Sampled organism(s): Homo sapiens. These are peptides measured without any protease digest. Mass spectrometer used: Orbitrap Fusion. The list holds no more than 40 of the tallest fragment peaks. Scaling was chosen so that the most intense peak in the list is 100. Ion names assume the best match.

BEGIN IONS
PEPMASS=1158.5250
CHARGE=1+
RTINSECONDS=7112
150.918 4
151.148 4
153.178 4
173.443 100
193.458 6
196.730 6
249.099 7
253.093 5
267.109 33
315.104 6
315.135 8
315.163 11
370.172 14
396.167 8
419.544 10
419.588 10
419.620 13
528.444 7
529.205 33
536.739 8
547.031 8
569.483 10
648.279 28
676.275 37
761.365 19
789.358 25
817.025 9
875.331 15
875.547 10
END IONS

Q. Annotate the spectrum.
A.
370.172	y(3) +HDV
267.109	b(2) +HE
529.205	b(4) +FD
676.275	b(5) +F
789.358	b(6) +I
648.279	a(5)
761.365	a(6)

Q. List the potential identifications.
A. HEFDFIHDV (confident)